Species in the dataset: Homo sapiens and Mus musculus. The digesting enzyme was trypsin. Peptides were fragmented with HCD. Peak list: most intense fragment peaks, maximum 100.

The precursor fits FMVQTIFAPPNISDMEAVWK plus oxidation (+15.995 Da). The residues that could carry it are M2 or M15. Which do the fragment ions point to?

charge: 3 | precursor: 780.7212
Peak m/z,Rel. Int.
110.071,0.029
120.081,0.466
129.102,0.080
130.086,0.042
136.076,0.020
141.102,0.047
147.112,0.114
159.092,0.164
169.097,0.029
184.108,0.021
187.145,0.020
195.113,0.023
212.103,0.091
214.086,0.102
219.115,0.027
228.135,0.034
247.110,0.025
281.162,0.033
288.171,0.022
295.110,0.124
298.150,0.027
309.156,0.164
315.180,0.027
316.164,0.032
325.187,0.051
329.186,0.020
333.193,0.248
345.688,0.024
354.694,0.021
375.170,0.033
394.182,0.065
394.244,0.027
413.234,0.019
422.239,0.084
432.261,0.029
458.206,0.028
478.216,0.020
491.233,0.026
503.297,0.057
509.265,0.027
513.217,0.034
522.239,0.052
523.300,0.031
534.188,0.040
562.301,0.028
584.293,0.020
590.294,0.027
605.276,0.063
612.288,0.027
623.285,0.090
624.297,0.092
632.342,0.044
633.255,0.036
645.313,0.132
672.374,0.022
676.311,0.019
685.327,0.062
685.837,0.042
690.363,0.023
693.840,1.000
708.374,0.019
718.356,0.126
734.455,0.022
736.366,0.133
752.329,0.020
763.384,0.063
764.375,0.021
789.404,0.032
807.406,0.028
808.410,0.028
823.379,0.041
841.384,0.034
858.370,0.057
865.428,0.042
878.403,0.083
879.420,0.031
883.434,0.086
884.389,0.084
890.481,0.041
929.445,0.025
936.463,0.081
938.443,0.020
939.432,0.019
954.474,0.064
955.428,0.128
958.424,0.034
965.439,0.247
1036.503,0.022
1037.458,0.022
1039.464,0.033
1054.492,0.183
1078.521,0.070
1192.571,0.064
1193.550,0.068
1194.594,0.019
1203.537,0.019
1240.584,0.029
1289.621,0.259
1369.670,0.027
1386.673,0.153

When tested against y12^2+ at 693.840, y8 at 965.439 and y11 at 1289.621, the placement at M2 holds and the placement at M15 does not. M2 carries the modification: FM[+15.9949]VQTIFAPPNISDMEAVWK.

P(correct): 99%
Fragment ions: 120.081: Imm-F | 129.102: y1-H2O | 130.086: y1-NH3 | 141.102: internal AP-CO | 147.112: y1 | 159.092: Imm-W | 169.097: internal AP | 184.108: internal PN-CO | 195.113: internal PP | 212.103: internal PN | 219.115: internal FA | 228.135: internal VQ | 247.110: internal M[+15.9949]V | 295.110: b2 | 309.156: internal PPN | 315.180: y2-H2O | 316.164: y2-NH3 | 325.187: internal PNI | 333.193: y2 | 375.170: internal M[+15.9949]VQ | 394.182: b3 | 422.239: internal PPNI | 432.261: y3 | 503.297: y4 | 522.239: b4 | 605.276: b5-H2O | 623.285: b5 | 624.297: internal PPNISD | 632.342: y5 | 645.313: y11^2+ | 672.374: b6-CH4SO | 685.327: y12-NH3^2+ | 693.840: y12^2+ | 708.374: a6 | 718.356: b6-H2O | 736.366: b6 | 763.384: y6 | 865.428: b7-H2O | 878.403: y7 | 883.434: b7 | 890.481: b8-CH4SO | 936.463: b8-H2O | 954.474: b8 | 965.439: y8 | 1078.521: y9 | 1192.571: y10 | 1289.621: y11 | 1386.673: y12